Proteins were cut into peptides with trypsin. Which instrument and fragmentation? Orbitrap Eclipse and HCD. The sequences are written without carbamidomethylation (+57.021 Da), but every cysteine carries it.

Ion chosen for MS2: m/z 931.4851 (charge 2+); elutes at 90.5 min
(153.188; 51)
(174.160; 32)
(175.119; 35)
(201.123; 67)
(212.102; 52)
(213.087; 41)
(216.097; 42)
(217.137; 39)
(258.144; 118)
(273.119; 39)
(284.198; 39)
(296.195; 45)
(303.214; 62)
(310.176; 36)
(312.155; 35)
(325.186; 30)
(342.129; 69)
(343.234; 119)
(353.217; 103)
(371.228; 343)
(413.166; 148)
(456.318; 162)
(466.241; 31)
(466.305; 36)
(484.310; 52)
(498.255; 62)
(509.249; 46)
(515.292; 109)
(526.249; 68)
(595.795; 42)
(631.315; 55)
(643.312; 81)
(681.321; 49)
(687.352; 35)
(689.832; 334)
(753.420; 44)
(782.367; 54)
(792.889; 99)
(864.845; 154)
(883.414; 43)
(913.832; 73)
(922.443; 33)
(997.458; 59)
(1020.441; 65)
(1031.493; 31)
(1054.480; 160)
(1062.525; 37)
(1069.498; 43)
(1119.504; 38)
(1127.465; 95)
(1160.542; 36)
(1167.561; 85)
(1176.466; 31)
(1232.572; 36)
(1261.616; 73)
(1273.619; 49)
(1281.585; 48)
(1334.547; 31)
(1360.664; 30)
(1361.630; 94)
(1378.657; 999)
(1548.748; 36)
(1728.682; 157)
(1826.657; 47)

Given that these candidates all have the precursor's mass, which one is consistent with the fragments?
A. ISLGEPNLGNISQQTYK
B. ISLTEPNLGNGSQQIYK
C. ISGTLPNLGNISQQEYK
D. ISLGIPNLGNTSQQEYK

The answer is ISLGIPNLGNTSQQEYK, option D.

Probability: 99%
Peak labels: y2 (310.176), y6 (782.367), y7 (883.414), y8 (997.458), y9 (1054.480), y10 (1167.561), y12 (1378.657), y12(2+) (689.832), b2 (201.123), b4 (371.228), b5 (484.310), y12-NH3 (1361.630), y12-NH3(2+) (681.321), b3-H2O (296.195), b4-H2O (353.217), b5-H2O (466.305), a4 (343.234), a5 (456.318), int(PN) (212.102), int(NT) (216.097), int(SLG) (258.144), int(GNT) (273.119), int(LGI) (284.198), int(IPN) (325.186)